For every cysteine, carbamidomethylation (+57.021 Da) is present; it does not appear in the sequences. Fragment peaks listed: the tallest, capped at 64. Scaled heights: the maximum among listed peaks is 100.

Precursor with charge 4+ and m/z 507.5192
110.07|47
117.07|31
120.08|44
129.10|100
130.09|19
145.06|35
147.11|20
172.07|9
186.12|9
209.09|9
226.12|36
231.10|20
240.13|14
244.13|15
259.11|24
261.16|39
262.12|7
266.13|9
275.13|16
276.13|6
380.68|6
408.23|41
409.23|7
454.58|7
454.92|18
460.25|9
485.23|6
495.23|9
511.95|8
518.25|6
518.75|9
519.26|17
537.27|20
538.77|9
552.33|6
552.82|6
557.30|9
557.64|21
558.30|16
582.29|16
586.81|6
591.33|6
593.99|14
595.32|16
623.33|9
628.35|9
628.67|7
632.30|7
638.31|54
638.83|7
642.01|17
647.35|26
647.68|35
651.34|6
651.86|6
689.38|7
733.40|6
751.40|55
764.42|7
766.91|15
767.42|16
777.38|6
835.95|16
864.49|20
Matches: {"SGNVHHQFQKLLTEFNK": 0.99}
PTMs: none
Matched intensity: 73%
Order taken from the database: F8-Q9
Peak labels:
- immonium H, 110.07
- a2, 117.07
- immonium F, 120.08
- y1-H2O, 129.10
- y1-NH3, 130.09
- b2, 145.06
- y1, 147.11
- internal GN, 172.07
- internal TE, 231.10
- y2-NH3, 244.13
- b3, 259.11
- y2, 261.16
- internal FN, 262.12
- internal HQ, 266.13
- internal HH, 275.13
- internal QF, 276.13
- b7++, 380.68
- y3, 408.23
- b5, 495.23
- b9++, 518.25
- y4-H2O, 519.26
- y4, 537.27
- y13+++, 557.30
- b10++, 582.29
- y15+++, 628.35
- b6, 632.30
- y5, 638.31
- b11++, 638.83
- y16+++, 647.35
- y16+++ M+1, 647.68
- y11-H2O++, 689.38
- y6-H2O, 733.40
- y6, 751.40
- y12++, 766.91
- y12++ M+1, 767.42
- y7, 864.49

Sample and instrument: The biological source of the sample is Homo sapiens. Proteolytic enzyme: trypsin. For these spectra the fragmentation method was HCD.